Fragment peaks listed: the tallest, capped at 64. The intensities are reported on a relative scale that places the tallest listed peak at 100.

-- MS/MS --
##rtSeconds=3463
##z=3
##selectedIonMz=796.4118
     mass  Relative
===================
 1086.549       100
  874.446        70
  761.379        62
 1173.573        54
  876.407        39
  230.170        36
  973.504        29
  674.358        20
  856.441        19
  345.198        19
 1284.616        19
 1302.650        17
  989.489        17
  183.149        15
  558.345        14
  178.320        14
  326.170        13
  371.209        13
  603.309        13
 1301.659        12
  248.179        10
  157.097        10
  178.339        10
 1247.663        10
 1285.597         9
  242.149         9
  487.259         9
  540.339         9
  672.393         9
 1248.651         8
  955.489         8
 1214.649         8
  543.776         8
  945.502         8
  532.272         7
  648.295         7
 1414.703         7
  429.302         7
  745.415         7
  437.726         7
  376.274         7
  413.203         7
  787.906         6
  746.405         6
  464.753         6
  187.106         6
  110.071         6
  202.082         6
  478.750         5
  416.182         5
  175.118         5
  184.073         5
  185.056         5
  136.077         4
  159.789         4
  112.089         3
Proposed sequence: EAK(tmt)NSDVLQSPLDSAARDEL (high)
Elemental formula: C97[13C]4H168N27[15N]O38; Backbone bonds with an ion: 12 of 19; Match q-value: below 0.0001; Source protein: Procollagen galactosyltransferase 1 (COLGALT1, Q8NBJ5); Taxon: Homo sapiens; Measured neutral mass: 2386.214 Da; Residues the ladder does not order: E1-K3, S5-D6, L8-Q9, R17-L20
Marked peaks: 184.073 [internal NS-H2O]; 202.082 [internal NS]; 230.170 [whole tag]; 242.149 [internal LQ]; 326.170 [internal PLD]; 371.209 [b5-H2O++]; 413.203 [internal SPLD]; 429.302 [internal AK(tmt)]; 437.726 [b6++]; 478.750 [b7-NH3++]; 487.259 [b7++]; 532.272 [y4]; 540.339 [b3-H2O]; 543.776 [y10++]; 558.345 [b3]; 603.309 [y5]; 672.393 [b4]; 674.358 [y6]; 761.379 [y7]; 856.441 [b6-H2O]; 874.446 [b6]; 876.407 [y8]; 955.489 [b7-H2O]; 973.504 [b7]; 989.489 [y9]; 1086.549 [y10]; 1173.573 [y11]; 1214.649 [b9]; 1284.616 [y12-NH3]; 1414.703 [y13]

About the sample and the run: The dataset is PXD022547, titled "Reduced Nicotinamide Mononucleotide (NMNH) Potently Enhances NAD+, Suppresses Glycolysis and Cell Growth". This sample is of Homo sapiens origin. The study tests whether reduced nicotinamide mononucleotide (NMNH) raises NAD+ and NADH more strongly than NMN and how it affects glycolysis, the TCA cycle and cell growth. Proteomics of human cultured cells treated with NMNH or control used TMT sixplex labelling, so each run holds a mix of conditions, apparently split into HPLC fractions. Enzyme used for proteolysis: trypsin. Acquisition details: instrument Orbitrap Fusion Lumos, fragmentation HCD.